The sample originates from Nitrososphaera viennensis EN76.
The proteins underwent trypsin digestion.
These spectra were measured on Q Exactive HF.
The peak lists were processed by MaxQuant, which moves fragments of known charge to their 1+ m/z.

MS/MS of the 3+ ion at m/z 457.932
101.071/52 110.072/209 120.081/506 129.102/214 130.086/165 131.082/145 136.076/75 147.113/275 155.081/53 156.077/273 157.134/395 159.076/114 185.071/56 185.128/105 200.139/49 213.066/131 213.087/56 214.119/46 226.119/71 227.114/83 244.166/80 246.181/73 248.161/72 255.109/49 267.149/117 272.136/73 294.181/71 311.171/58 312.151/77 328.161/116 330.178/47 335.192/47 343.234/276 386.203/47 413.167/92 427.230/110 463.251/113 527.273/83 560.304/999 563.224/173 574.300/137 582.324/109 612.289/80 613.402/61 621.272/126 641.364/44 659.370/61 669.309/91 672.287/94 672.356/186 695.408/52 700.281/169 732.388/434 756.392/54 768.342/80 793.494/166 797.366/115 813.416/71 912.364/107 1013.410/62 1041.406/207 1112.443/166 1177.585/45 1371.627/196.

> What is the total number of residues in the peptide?
It has 14 residues.

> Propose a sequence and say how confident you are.
ATVNITIVPGASTK, confident

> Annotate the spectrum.
  129.102 y1-18
  130.086 y1-17
  147.113 y1
  155.081 b2-18
  226.119 int PGA
  244.166 a3
  248.161 y2
  335.192 y3
  386.203 b4
  463.251 y5
  560.304 y6
  582.324 b6-18
  641.364 y7-18
  659.370 y7
  695.408 b7-18

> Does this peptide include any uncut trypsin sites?
No.

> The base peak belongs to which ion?
m/z 560.304 represents y6, namely the last 6 residues (PGASTK), charge 1+.

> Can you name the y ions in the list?
y1, y2, y3, y5, y6 and y7.